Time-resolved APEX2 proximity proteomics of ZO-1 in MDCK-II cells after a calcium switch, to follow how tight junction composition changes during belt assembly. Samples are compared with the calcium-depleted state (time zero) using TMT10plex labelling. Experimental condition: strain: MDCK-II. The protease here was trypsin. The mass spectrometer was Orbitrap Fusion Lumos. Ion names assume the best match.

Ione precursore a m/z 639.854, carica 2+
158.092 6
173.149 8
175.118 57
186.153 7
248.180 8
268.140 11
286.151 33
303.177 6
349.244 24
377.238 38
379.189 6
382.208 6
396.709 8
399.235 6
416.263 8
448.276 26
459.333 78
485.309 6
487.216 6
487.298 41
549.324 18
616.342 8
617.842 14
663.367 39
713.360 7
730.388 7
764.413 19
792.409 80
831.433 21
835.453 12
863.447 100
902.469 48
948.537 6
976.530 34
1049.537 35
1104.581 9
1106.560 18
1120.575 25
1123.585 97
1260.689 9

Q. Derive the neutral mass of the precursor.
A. 1277.693 Da. Working: subtract the proton mass 1.00728 from the m/z, then multiply by 2.

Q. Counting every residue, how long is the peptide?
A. The peptide has 9 residues.

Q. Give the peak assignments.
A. 158.092 (y1-NH3) | 175.118 (y1) | 286.151 (y2-NH3) | 303.177 (y2) | 349.244 (a1) | 377.238 (b1) | 399.235 (y3-NH3) | 416.263 (y3) | 448.276 (b2) | 487.298 (y4) | 549.324 (b3) | 616.342 (y5) | 663.367 (b4) | 713.360 (y6-NH3) | 730.388 (y6) | 764.413 (a5) | 792.409 (b5) | 831.433 (y7) | 835.453 (a6) | 863.447 (b6) | 902.469 (y8) | 948.537 (a7) | 976.530 (b7) | 1104.581 (b8)

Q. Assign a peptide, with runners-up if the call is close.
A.
* [TMT6plex]-FATNEAIQR (confidence 0.99)

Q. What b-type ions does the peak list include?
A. b1, b2, b3, b4, b5, b6, b7 and b8.